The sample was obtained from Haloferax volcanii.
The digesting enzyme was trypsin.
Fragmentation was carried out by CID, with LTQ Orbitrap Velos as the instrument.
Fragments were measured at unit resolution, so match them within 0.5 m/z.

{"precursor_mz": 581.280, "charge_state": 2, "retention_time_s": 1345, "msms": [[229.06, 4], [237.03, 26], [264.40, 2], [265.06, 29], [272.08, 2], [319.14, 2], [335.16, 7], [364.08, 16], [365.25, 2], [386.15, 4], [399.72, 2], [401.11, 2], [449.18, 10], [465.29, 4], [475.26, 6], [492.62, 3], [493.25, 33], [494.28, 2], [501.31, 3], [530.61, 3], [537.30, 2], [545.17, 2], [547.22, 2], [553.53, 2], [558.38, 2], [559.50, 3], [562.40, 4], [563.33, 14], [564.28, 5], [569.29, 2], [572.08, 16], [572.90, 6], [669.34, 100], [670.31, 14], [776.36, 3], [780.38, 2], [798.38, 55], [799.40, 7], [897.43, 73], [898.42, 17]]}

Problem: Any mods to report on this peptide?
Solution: No, there is none to report.

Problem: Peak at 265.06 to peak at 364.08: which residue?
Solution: The interval measures 99.02 and matches valine (V), residue mass 99.07.

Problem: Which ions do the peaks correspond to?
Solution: y2 at 272.08 | y4 at 386.15 | y5 at 501.31 | y7 at 669.34 | y7++ at 335.16 | y8 at 798.38 | y9 at 897.43 | y9++ at 449.18 | b2 at 265.06 | b3 at 364.08 | b4 at 493.25 | b7 at 776.36 | y8-H2O at 780.38 | b4-H2O at 475.26 | a2 at 237.03 | a4 at 465.29 | b3 13C at 365.25 | b4 13C at 494.28 | y7 13C at 670.31 | y8 13C at 799.40 | y9 13C at 898.42

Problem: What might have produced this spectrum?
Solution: TYVEPADGGPR
Conf.: 99%

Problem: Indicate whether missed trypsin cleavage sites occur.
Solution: Missed sites: 0.

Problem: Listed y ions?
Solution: y2, y4, y5, y7, y8 and y9.

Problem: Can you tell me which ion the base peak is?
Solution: The peak at m/z 669.34 is the ion y7, which here means the last 7 residues (PADGGPR), charge 1+.